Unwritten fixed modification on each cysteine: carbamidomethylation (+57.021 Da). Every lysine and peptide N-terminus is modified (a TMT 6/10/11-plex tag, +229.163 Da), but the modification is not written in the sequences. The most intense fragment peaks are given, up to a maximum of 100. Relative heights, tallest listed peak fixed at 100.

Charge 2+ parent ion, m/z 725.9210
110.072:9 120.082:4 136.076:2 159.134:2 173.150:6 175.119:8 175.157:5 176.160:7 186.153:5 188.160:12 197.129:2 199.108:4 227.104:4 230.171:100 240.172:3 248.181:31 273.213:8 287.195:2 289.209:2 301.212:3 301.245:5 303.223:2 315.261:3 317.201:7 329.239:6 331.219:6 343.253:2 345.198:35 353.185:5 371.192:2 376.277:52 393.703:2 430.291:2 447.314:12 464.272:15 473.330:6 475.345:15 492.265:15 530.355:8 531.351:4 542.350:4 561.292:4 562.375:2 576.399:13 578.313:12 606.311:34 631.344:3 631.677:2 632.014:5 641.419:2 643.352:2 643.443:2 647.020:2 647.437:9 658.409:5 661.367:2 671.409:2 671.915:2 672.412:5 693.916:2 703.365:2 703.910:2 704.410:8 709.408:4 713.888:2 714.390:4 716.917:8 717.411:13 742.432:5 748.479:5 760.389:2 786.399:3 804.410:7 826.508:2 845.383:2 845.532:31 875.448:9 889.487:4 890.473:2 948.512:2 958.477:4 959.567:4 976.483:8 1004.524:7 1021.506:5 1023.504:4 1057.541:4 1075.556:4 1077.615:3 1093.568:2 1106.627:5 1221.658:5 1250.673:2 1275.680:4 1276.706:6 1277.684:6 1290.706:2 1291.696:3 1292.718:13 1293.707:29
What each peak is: 376.277 -> y(1) +K, 475.345 -> y(2) +V, 576.399 -> y(3) +T, 647.437 -> y(4) +A, 748.479 -> y(5) +T, 845.532 -> y(6) +P, 959.567 -> y(7) +N, 1106.627 -> y(8) +F, 345.198 -> b(1) +D, 492.265 -> b(2) +F, 606.311 -> b(3) +N, 703.365 -> b(4) +P, 804.410 -> b(5) +T, 875.448 -> b(6) +A, 976.483 -> b(7) +T, 1075.556 -> b(8) +V, 786.399 -> b(5)-H2O, 958.477 -> b(7)-H2O, 1057.541 -> b(8)-H2O, 317.201 -> a(1), 464.272 -> a(2), 578.313 -> a(3), 716.917 -> prec-H2O++, 717.411 -> prec-NH3++, 199.108 -> int. PT, 371.192 -> int. PTAT, 120.082 -> imm. F, 230.171 -> cleaved tag
Top hit: DFNPTATVK
Conf.: 0.99
Mods: only the fixed ones | Chemical formula: C60[13C]8H109N13[15N]2O19 | Calculated mass: 1449.8233 Da | Precursor mass error: +2.8 ppm | Explained intensity: 55% | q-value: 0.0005 | Residues the ladder does not order: none

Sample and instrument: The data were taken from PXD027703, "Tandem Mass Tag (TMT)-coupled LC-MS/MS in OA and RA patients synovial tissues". The sample was taken from Homo sapiens. Enzyme: trypsin. MS/MS on Q Exactive, fragmentation by HCD.